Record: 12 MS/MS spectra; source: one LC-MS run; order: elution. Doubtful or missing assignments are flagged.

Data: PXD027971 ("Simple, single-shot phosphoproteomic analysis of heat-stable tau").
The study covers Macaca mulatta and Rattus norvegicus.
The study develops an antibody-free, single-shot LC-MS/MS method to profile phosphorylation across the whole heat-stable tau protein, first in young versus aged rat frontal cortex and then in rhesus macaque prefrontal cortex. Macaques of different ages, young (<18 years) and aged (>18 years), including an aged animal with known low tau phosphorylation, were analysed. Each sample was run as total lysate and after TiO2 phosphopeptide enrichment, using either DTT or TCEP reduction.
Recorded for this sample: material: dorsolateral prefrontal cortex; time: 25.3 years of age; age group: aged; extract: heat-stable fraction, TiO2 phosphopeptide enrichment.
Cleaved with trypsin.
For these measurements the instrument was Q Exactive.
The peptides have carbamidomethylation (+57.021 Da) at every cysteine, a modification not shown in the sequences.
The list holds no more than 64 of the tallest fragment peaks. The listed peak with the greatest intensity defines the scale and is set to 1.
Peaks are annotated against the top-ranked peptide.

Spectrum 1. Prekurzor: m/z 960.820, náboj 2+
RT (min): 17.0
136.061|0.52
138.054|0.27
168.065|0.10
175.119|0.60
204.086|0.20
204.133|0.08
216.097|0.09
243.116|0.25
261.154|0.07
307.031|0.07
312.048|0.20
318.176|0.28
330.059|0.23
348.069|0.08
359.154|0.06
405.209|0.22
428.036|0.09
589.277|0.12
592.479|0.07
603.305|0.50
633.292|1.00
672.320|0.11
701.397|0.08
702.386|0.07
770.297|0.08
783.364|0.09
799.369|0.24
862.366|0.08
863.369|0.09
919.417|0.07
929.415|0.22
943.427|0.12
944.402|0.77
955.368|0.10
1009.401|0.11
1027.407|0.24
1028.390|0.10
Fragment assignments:
204.133: y2
216.097: b2
261.154: y3
318.176: y4
359.154: int. TEQ
405.209: y5
603.305: y7
770.297: y8
1009.401: y10-NH3
Leading candidate: SQS[Phospho]S[Phospho]DTEQQS[Phospho]PTSGGGK, 45%; or SQS[Phospho]SDT[Phospho]EQQS[Phospho]PTSGGGK, 15%; or SQSS[Phospho]DT[Phospho]EQQS[Phospho]PTSGGGK, 10%; or S[Phospho]QSS[Phospho]DTEQQS[Phospho]PTSGGGK, 10%
Same sequence; the site is what is uncertain.

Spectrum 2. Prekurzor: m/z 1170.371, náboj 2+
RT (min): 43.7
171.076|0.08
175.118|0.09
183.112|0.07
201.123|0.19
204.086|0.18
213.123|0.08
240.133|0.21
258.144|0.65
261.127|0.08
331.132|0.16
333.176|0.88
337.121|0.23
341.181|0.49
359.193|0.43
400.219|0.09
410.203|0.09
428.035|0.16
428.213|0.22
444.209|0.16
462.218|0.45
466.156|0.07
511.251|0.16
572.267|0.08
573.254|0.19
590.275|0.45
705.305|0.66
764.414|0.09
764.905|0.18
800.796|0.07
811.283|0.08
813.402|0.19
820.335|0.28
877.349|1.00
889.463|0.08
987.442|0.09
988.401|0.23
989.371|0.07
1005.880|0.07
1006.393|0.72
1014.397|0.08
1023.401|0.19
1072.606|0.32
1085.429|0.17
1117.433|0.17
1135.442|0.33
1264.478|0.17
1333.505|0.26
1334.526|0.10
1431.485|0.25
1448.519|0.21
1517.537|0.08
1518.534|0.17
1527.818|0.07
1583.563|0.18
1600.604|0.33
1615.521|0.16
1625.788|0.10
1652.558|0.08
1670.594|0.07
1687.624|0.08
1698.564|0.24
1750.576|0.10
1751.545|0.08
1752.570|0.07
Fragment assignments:
183.112: int. VT-H2O
201.123: int. VT
240.133: b3-H2O
258.144: b3
333.176: y3
341.181: b4-H2O
359.193: b4
428.213: b5-H3PO4
444.209: y4-H2O
462.218: y4
572.267: y5-H2O
573.254: y5-NH3
590.275: y5
705.305: y6
811.283: b8-H3PO4
820.335: y7
877.349: y8
989.371: y9-NH3
1006.393: y9
1117.433: y10-H2O
1135.442: y10
1264.478: y11
1333.505: y12-H3PO4
1431.485: y12
1448.519: y13-H3PO4
1615.521: y14-H3PO4
Leading candidate: TGVTS[Phospho]TS[Phospho]DS[Phospho]EEEGDDQEGEK, 55%; or TGVTST[Phospho]S[Phospho]DS[Phospho]EEEGDDQEGEK, 25%; or TGVT[Phospho]STS[Phospho]DS[Phospho]EEEGDDQEGEK, 15%
Same sequence; the site is what is uncertain.

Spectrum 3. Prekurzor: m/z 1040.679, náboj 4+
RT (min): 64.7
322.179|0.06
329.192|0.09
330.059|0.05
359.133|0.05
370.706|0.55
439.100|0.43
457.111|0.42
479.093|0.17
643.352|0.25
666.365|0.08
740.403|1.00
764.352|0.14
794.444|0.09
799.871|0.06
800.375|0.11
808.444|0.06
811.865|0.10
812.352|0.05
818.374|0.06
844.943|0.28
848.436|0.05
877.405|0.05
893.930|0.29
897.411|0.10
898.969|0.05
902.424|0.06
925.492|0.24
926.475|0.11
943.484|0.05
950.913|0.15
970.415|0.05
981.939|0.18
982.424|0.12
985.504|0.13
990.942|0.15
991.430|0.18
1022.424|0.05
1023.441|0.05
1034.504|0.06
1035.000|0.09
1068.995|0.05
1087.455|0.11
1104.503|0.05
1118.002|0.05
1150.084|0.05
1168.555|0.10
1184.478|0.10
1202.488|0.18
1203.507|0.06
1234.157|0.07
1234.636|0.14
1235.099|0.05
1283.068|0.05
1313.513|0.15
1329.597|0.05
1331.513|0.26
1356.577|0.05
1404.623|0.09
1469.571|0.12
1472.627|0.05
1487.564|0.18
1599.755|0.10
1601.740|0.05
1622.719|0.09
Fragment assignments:
322.179: y6^2+
370.706: y7^2+
643.352: y6
740.403: y7
844.943: y16-H3PO4^2+
893.930: y16^2+
925.492: y9
985.504: y19-H3PO4^2+
1034.504: y19^2+
1035.000: y19^2+ 13C
1087.455: b9
1118.002: y20^2+
1168.555: y11
1184.478: b10-H2O
1202.488: b10
1313.513: b11-H2O
1331.513: b11
1487.564: b13-H3PO4
Leading candidate: EEVDEDRDVDESS[Phospho]PQDS[Phospho]PPSRVS[Phospho]PVQDGQPPQTAAR, 70%; or EEVDEDRDVDES[Phospho]SPQDS[Phospho]PPSRVS[Phospho]PVQDGQPPQTAAR, 10%; or EEVDEDRDVDESS[Phospho]PQDS[Phospho]PPS[Phospho]RVSPVQDGQPPQTAAR, 5%
Same sequence; the site is what is uncertain.

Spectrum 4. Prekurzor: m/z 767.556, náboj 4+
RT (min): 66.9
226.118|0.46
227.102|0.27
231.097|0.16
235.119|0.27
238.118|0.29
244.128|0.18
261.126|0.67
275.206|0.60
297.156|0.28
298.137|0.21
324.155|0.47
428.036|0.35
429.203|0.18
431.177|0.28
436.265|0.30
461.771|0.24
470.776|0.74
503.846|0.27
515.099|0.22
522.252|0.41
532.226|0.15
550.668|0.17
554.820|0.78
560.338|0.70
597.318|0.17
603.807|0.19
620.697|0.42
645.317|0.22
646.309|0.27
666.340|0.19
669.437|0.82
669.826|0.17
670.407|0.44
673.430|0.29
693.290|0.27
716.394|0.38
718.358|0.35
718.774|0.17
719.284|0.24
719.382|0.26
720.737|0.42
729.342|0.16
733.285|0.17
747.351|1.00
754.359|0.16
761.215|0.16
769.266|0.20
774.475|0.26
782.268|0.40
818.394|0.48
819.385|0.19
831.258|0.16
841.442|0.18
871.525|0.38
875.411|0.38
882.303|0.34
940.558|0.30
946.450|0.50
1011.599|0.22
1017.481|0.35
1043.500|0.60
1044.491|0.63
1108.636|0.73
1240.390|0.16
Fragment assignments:
275.206: y2
298.137: b3
324.155: int. PPE
436.265: y8^2+
470.776: y9-H3PO4^2+
554.820: y11-H3PO4^2+
560.338: y5
597.318: int. PTIGLD
603.807: y11^2+
673.430: y6
716.394: y14-H3PO4^2+
720.737: b13-H3PO4^2+
761.215: int. PHS[Phospho]EDD
769.266: b14-H3PO4^2+
774.475: y7
871.525: y8
882.303: b16-H3PO4^2+
940.558: y9-H3PO4
1108.636: y11-H3PO4
Leading candidate: AEPHS[Phospho]EDDSHDAS[Phospho]PPEPAS[Phospho]PTIGLDKK, 45%; or AEPHSEDDS[Phospho]HDAS[Phospho]PPEPAS[Phospho]PTIGLDKK, 35%; or AEPHS[Phospho]EDDS[Phospho]HDASPPEPAS[Phospho]PTIGLDKK, 5%
Same sequence; the site is what is uncertain.

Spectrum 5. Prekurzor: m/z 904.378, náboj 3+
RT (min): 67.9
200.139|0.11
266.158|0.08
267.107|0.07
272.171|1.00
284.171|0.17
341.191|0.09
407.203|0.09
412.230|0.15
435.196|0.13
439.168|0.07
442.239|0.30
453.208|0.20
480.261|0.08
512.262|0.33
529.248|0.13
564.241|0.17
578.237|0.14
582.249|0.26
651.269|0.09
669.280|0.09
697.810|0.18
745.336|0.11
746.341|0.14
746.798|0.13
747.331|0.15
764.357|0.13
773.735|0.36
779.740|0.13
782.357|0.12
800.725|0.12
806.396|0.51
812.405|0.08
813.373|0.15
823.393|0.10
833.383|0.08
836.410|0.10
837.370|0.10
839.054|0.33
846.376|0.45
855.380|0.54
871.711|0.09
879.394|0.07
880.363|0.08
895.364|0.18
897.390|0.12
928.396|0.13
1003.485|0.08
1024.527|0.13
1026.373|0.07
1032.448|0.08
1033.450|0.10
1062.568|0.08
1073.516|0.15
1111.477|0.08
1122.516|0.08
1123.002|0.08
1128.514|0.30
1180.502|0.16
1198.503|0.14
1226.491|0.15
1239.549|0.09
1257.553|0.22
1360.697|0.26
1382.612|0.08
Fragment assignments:
272.171: y2
341.191: y3-H3PO4
412.230: y4-H3PO4
439.168: y3
442.239: b4
578.237: y10-H3PO4^2+
871.711: prec-H3PO4^3+
1062.568: b10
1360.697: b13-H3PO4
Leading candidate: ARVDHGAEIITQS[Phospho]PGRS[Phospho]S[Phospho]VAS[Phospho]PR, 75%; or ARVDHGAEIIT[Phospho]QSPGRS[Phospho]S[Phospho]VAS[Phospho]PR, 10%
Same sequence; the site is what is uncertain.

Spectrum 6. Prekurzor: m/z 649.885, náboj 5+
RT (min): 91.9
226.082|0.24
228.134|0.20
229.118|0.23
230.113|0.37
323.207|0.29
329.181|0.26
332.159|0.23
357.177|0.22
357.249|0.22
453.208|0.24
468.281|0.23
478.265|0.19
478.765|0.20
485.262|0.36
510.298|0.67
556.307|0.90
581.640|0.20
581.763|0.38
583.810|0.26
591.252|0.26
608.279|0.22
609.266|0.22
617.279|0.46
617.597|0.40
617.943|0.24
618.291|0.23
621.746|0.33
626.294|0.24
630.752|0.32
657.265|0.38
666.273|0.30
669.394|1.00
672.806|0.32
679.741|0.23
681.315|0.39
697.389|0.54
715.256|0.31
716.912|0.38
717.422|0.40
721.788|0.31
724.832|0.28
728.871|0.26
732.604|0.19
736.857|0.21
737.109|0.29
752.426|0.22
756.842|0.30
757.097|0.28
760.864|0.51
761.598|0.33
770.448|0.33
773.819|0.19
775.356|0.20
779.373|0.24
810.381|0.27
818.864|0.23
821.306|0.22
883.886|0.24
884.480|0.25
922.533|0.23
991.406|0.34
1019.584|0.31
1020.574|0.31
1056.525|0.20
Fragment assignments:
228.134: int. GVA
230.113: int. ATG
329.181: b3
357.177: int. AEGV
453.208: y3
478.265: b10^2+
478.765: b10^2+ 13C
556.307: b6
583.810: b13-H2O^2+
609.266: y5-H3PO4
630.752: y11-H3PO4^2+
666.273: y12-H3PO4^2+
669.394: b7
679.741: y11^2+
715.256: y12^2+
752.426: b8-H2O
773.819: y14-H3PO4^2+
884.480: b9
Leading candidate: KAEGVALTNATGAVESTSQAGDRGS[Phospho]VS[Phospho]SYDR isolated at M+1, 40%; or KAEGVALTNATGAVESTSQAGDRGS[Phospho]VSS[Phospho]YDR isolated at M+1, 35%; or KAEGVALTNATGAVESTSQAGDRGSVS[Phospho]S[Phospho]YDR isolated at M+1, 5%
Same sequence; the site is what is uncertain.

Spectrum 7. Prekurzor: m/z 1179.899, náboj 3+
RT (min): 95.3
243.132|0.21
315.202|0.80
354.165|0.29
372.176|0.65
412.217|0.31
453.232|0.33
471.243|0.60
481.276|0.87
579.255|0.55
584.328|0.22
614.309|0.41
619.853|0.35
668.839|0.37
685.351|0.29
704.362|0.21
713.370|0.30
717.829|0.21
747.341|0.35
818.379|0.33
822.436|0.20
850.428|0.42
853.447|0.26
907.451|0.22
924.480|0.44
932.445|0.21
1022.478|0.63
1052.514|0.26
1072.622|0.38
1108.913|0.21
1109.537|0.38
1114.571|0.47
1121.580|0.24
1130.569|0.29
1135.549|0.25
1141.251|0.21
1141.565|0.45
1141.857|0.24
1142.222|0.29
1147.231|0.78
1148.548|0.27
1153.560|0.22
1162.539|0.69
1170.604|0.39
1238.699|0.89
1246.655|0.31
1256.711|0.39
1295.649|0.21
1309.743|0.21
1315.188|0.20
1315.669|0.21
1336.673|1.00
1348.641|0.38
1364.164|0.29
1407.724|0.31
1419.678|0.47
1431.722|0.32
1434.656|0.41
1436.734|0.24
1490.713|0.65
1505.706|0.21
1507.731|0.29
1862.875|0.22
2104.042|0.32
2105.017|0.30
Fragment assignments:
243.132: b2
315.202: y3
354.165: b3-H2O
372.176: b3
453.232: b4-H2O
471.243: b4
481.276: y5-H3PO4
579.255: y5
584.328: b5
668.839: y13-H3PO4^2+
704.362: y14-H3PO4^2+
713.370: b6
717.829: y13^2+
747.341: y7
818.379: y8
822.436: a7
850.428: b7
907.451: b8
1022.478: b9
1052.514: b21^2+
1072.622: y11-H3PO4
1130.569: y23-H3PO4^2+
1135.549: b23-H3PO4^2+
1147.231: prec-H3PO4^3+
1162.539: b11-H2O
1170.604: y11
1295.649: y27-H3PO4^2+
1336.673: y13-H3PO4
1348.641: b13
1364.164: y28-H3PO4^2+
1407.724: y14-H3PO4
1419.678: b14
1434.656: y13
1490.713: b15
1505.706: y14
1862.875: b18
2104.042: b21
Leading candidate: EIEVLEHGDSAPAAAKEN[Deamidated]AVAPS[Phospho]PVRAPAPS[Phospho]PAK, 90%
Elemental formula: C147H239N41O56P2 | Monoisotopic mass: 3536.6590 Da | Cleavages seen: 19 of 33

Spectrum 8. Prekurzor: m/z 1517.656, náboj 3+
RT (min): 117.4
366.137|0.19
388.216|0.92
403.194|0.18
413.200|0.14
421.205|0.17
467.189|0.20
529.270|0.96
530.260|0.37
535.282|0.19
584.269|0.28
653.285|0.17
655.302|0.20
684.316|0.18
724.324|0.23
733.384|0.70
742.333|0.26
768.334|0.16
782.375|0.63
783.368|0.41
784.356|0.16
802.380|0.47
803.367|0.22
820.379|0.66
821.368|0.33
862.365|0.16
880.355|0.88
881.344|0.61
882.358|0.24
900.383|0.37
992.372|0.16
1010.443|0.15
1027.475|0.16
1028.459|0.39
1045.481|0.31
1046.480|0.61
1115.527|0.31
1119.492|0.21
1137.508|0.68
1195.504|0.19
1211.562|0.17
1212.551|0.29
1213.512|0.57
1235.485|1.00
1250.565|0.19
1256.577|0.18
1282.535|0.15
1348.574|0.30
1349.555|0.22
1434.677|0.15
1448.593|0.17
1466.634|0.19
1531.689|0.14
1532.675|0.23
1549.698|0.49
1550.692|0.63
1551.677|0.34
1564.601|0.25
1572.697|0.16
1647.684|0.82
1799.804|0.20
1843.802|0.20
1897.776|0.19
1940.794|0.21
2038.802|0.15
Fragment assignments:
413.200: int. PSDL
529.270: y4
584.269: int. PAQETG
782.375: y7-H3PO4
820.379: b7
880.355: y7
992.372: y8-NH3
1027.475: b9-H2O
1028.459: b9-NH3
1045.481: b9
1046.480: b9 13C
1137.508: y10-H3PO4
1211.562: b11-H3PO4
1235.485: y10
1348.574: y11
1549.698: y14-H3PO4
1550.692: y14-H3PO4 13C
1647.684: y14
1799.804: y16-H3PO4
1897.776: y16
Leading candidate: EFQTGKEPQPS[Phospho]PPAQETGYSTLAQSYPSDLPEEPSS[Phospho]PQER isolated at M+1, 45%; or EFQTGKEPQPS[Phospho]PPAQETGYSTLAQSYPSDLPEEPS[Phospho]SPQER isolated at M+1, 10%; or EFQTGKEPQPSPPAQETGYS[Phospho]TLAQSYPSDLPEEPSS[Phospho]PQER isolated at M+1, 10%; or EFQTGKEPQPSPPAQET[Phospho]GYSTLAQSYPSDLPEEPSS[Phospho]PQER isolated at M+1, 5%
Same sequence; the site is what is uncertain.

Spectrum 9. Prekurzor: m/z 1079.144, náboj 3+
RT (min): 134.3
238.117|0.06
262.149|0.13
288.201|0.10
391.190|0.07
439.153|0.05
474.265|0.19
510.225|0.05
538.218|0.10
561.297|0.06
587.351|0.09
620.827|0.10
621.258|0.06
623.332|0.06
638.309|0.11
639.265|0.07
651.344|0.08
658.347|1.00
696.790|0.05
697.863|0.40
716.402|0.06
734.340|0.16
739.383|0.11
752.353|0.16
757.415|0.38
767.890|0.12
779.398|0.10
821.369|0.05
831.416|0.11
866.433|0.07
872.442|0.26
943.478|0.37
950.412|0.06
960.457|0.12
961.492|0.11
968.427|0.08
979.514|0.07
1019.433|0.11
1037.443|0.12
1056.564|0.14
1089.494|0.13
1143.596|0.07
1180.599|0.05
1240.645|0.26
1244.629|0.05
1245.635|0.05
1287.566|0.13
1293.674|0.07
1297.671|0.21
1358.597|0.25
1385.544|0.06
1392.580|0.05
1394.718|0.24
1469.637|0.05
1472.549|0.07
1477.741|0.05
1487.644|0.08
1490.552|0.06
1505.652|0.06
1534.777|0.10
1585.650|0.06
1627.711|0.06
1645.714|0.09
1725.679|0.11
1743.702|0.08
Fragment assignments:
262.149: y2
391.190: y3
439.153: b4
510.225: a5
538.218: b5
561.297: y5
620.827: y12^2+
621.258: b6-H3PO4
658.347: y6
696.790: b13-H3PO4^2+
697.863: y14^2+
734.340: b7-H3PO4
739.383: y15-H3PO4^2+
757.415: y7
767.890: y16-H3PO4^2+
821.369: b8-H3PO4
872.442: y8
943.478: y9
950.412: b9-H3PO4
1037.443: b10-H3PO4
1056.564: y10
1143.596: y11
1240.645: y12
1297.671: y13
1392.580: b13-H3PO4
1394.718: y14
1472.549: b13-H2O
1477.741: y15-H3PO4
1490.552: b13
1505.652: b14-H3PO4
1534.777: y16-H3PO4
1743.702: b16-H3PO4
Leading candidate: EN[Deamidated]GHVT[Phospho]ISESPEELGT[Phospho]PGPSLADVPGLESR, 90%
Elemental formula: C130H209N35O57P2 | Monoisotopic mass: 3234.4007 Da | Cleavages seen: 15 of 29

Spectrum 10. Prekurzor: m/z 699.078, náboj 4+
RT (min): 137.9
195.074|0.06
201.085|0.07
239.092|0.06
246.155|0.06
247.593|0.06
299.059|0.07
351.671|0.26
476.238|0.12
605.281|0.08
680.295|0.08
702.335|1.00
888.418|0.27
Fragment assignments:
201.085: b2
246.155: y2
351.671: y6^2+
476.238: y4
605.281: y5
702.335: y6
888.418: y7
Leading candidate: EAQS[Phospho]PSPPHPISMGPPTLWPETEAR isolated at M+1, 40%; or EAQSPS[Phospho]PPHPISMGPPTLWPETEAR isolated at M+1, 35%; or EAQSPSPPHPIS[Phospho]MGPPTLWPETEAR isolated at M+1, 5%
Same sequence; the site is what is uncertain.

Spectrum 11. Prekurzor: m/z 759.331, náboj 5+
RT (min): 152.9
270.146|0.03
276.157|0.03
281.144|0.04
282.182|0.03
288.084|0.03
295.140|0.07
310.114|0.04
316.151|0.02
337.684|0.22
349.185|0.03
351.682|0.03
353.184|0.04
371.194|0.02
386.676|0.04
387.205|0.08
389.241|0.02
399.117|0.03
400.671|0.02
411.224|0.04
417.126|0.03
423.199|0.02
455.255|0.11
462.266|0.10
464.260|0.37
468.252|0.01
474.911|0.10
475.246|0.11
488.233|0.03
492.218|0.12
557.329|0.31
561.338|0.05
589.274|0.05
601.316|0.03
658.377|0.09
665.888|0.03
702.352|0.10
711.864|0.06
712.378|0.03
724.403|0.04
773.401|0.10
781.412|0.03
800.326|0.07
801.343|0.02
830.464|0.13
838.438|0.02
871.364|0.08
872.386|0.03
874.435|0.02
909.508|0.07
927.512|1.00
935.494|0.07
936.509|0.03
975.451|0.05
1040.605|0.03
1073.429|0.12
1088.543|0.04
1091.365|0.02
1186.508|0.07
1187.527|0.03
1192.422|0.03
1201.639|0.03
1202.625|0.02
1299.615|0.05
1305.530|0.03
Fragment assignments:
270.146: int. PAT
276.157: y2
282.182: int. PLA
288.084: int. GDD
295.140: b6-H3PO4^2+
310.114: b3
316.151: int. SDI
351.682: b7-H3PO4^2+
371.194: int. PATT
387.205: b8-H3PO4^2+
389.241: y3
400.671: b7^2+
411.224: int. PALE
417.126: int. DEGD
423.199: b4
455.255: y9-H2O^2+
464.260: y9^2+
488.233: b10-H3PO4^2+
492.218: b5-H3PO4
557.329: y5
589.274: b6-H3PO4
601.316: b12-H3PO4^2+
658.377: y6
702.352: b7-H3PO4
773.401: b8-H3PO4
800.326: b7
830.464: y8
871.364: b8
909.508: y9-H2O
927.512: y9
975.451: b10-H3PO4
1040.605: y10
1073.429: b10
1088.543: b11-H3PO4
1186.508: b11
1201.639: b12-H3PO4
1299.615: b12
Leading candidate: GHDLS[Phospho]PLASDILTNTS[Phospho]GSMDEGDDYLPATTPALEK isolated at M+1, 30%; or GHDLS[Phospho]PLASDILTNTSGS[Phospho]MDEGDDYLPATTPALEK isolated at M+1, 30%; or GHDLS[Phospho]PLASDILTNT[Phospho]SGSMDEGDDYLPATTPALEK isolated at M+1, 15%; or GHDLS[Phospho]PLASDILT[Phospho]NTSGSMDEGDDYLPATTPALEK isolated at M+1, 10%
Same sequence; the site is what is uncertain.

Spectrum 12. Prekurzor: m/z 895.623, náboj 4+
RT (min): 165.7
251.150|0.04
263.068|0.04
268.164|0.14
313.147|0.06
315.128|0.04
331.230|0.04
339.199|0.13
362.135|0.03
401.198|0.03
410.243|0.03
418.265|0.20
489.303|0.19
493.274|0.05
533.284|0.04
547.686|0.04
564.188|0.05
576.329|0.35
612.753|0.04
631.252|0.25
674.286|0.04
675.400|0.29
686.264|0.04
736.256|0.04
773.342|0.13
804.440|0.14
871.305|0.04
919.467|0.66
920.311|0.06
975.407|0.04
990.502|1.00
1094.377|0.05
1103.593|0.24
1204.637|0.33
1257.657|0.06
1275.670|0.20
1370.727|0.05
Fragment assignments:
251.150: b2
263.068: int. DM[Oxidation]
331.230: y3
339.199: int. PQL
362.135: int. DM[Oxidation]V
401.198: int. TLAD
418.265: y4
489.303: y5
533.284: b5-H3PO4
576.329: y6
631.252: b5
675.400: y7
804.440: y8
919.467: y9
990.502: y10
1103.593: y11
1204.637: y12
1257.657: y13-H2O
1275.670: y13
1370.727: y14-H2O
Leading candidate: HLS[Phospho]NVSS[Phospho]TGS[Phospho]IDM[Oxidation]VDS[Phospho]PQLATLADEVSASLAK, 20%; or HLS[Phospho]NVS[Phospho]S[Phospho]TGSIDM[Oxidation]VDS[Phospho]PQLATLADEVSASLAK, 20%; or HLS[Phospho]NVS[Phospho]STGS[Phospho]IDM[Oxidation]VDS[Phospho]PQLATLADEVSASLAK, 15%; or HLS[Phospho]NVSS[Phospho]T[Phospho]GSIDM[Oxidation]VDS[Phospho]PQLATLADEVSASLAK, 10%
Same sequence; the site is what is uncertain.